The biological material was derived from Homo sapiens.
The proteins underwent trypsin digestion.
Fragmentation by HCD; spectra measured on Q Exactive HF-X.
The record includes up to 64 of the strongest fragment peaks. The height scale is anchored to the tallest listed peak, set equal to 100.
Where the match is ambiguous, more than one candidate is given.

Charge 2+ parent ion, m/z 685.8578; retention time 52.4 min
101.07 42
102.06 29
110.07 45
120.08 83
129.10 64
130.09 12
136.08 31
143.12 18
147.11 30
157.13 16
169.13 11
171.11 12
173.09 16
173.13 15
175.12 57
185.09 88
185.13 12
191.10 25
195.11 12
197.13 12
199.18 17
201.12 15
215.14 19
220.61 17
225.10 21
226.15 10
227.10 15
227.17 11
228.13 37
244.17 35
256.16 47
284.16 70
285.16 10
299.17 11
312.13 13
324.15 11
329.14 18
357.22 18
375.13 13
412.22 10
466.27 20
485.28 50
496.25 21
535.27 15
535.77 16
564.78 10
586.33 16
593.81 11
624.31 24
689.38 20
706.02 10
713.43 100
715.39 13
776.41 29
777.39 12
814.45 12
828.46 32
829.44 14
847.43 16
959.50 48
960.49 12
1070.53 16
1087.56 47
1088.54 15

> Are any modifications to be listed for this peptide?
Yes. To be listed: acetylation on the N-terminus.

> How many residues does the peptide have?
Peptide length = 12 residues.

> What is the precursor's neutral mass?
Using (m/z − 1.00728) × 2, the mass is 1369.701 Da.

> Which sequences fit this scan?
[+42.0106]-AAVQMDPELAKR (firm)

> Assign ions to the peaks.
175.12 y1
713.43 y6
357.22 y6++
828.46 y7
959.50 y8
1087.56 y9
593.81 y10++
185.09 b2
284.16 b3
412.22 b4
1070.53 y9-NH3
535.27 y9-H2O++
535.77 y9-NH3++
256.16 a3
299.17 internal AVQ
375.13 internal QMD
101.07 immonium Q
102.06 immonium E